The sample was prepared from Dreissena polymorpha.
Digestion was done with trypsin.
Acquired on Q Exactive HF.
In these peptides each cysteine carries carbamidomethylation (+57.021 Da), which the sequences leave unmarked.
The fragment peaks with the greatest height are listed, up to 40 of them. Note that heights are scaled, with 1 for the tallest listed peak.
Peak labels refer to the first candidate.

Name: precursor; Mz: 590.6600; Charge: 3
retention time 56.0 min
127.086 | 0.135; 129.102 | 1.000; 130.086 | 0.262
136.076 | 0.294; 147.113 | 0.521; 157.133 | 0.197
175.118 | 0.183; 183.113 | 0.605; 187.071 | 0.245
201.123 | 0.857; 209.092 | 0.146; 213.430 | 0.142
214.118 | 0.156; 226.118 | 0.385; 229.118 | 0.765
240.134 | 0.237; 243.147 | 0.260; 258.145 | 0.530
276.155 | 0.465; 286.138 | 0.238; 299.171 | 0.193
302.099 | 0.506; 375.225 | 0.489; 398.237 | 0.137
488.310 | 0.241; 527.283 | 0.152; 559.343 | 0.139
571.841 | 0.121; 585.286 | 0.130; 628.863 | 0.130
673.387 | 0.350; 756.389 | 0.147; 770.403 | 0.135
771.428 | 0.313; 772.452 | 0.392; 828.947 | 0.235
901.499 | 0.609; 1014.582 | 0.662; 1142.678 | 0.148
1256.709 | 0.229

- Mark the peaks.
  147.113,y1
276.155,y2
375.225,y3
488.310,y4
559.343,y5
673.387,y6
772.452,y7
901.499,y8
1014.582,y9
1142.678,y10
571.841,y10 2+
1256.709,y11
628.863,y11 2+
771.428,y14 2+
828.947,y15 2+
229.118,b2
286.138,b3
756.389,b7
129.102,y1-H2O
130.086,y1-NH3
201.123,a2
258.145,a3
187.071,int(GE)
214.118,int(VN)
243.147,int(NK)
299.171,int(NAL)
302.099,int(DGE)
398.237,int(VNAL)

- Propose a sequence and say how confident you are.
  #1 LDGEVNKLEVNALVEK (0.99)

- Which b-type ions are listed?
  b2, b3 and b7.

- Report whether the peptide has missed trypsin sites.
  missed=1; after K7.

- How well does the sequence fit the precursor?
  Theoretical m/z 590.6596; mass error +0.6 ppm.

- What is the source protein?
  Sushi domain-containing protein (DPMN_061126, A0A9D4HI63), residues 210 to 225 (other genes whose proteins hold it: 4).